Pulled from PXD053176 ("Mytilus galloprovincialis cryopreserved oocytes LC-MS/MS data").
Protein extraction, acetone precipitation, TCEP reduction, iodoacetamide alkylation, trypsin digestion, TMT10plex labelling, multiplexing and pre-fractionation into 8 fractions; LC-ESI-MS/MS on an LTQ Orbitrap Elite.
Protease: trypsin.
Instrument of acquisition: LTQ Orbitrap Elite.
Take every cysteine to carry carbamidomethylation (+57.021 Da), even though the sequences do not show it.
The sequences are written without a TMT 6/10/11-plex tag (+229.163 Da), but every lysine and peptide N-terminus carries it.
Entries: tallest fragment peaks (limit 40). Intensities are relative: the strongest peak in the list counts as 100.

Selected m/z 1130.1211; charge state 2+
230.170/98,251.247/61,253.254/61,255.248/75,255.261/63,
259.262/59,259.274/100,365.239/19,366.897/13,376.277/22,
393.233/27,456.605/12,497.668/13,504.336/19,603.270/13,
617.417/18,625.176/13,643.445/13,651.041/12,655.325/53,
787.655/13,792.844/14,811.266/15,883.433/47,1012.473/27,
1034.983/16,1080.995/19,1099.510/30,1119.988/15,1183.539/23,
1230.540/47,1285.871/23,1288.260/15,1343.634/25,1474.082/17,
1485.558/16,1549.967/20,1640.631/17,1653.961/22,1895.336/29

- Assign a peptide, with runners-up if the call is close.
  YFDLDESMLLSVIQK (99%)

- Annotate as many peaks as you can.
  intact tag: 230.170
a(1): 365.239
y(1): 376.277
b(1): 393.233
y(2): 504.336
y(3): 617.417
b(3): 655.325
b(5): 883.433
b(6): 1012.473
b(7): 1099.510
b(8): 1230.540
b(9): 1343.634

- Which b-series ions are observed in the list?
  b1, b3, b5, b6, b7, b8 and b9.

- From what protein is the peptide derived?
  Vitellogenin (MGAL_10B083961, A0A8B6F3S5), residues 869 to 883.